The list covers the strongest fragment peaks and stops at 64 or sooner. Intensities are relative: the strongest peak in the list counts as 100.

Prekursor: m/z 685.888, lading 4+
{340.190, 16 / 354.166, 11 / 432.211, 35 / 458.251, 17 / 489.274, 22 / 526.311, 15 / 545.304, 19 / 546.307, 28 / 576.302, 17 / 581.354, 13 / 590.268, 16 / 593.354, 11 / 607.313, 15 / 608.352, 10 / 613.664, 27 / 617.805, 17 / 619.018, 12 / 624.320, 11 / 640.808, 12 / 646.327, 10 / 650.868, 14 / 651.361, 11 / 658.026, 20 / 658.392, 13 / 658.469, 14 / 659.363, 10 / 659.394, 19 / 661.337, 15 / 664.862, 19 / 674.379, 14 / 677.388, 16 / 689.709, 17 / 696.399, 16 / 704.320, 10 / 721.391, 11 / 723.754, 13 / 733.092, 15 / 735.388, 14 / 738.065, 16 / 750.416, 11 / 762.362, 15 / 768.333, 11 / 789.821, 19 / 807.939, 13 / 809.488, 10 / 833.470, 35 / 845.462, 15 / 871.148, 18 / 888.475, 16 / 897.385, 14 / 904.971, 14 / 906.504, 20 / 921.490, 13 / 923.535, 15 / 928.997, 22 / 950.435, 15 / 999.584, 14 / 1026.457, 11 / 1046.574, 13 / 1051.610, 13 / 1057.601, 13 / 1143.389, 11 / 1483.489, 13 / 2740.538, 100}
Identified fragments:
545.304: y5
658.392: y6
999.584: y9
845.462: y15++
833.470: y22+++
1051.610: b9
526.311: b9++
664.862: b11++
928.997: b16++
2740.538: parent
Rank 1: IEIKPQVDKYNIN(deam)GKDIIILAEGR - 0.70
Observed mass: 2739.523 Da

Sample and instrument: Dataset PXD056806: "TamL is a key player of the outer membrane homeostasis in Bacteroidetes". The sample comes from Flavobacterium johnsoniae. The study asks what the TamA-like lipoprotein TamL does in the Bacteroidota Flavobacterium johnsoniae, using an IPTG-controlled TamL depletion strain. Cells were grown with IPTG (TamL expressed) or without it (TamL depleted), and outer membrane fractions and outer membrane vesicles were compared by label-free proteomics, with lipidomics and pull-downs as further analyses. Recorded for this sample: medium: CYE medium. Protease: trypsin. Measurements were performed with timsTOF Pro as the instrument.